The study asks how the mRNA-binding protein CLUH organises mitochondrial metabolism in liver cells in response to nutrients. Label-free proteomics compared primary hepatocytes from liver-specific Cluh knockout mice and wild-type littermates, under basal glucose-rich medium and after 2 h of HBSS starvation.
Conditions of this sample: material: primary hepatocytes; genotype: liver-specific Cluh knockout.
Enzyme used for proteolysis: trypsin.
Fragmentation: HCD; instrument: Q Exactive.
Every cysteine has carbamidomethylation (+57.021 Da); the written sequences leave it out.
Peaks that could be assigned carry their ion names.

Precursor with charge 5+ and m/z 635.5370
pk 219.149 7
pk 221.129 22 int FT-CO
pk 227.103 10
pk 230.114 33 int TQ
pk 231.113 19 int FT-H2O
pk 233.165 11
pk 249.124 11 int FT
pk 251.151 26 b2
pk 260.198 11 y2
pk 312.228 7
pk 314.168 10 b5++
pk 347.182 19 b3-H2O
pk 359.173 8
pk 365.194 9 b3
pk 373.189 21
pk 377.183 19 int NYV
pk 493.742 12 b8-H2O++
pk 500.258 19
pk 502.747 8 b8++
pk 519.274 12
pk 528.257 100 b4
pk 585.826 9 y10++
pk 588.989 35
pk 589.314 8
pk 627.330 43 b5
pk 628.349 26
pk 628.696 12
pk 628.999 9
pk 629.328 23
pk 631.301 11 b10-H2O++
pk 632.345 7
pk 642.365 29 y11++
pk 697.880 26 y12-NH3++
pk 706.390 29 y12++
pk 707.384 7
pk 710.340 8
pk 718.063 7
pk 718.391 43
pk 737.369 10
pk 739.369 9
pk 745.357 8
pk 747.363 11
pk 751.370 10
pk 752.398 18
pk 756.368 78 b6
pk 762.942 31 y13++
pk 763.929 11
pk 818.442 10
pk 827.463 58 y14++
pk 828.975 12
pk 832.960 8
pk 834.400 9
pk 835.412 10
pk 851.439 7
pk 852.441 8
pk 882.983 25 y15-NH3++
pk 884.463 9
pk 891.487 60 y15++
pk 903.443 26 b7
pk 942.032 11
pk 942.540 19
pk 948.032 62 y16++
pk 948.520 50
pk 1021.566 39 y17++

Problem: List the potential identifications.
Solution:
- HLNYVEFTQFLQELQLEHARQAFALK (0.99)

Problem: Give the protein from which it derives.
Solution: Electrogenic aspartate/glutamate antiporter SLC25A12, mitochondrial (Slc25a12, Q8BH59), residues 144 to 169.

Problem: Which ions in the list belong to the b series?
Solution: b2, b3, b4, b5, b6, b7 and b8.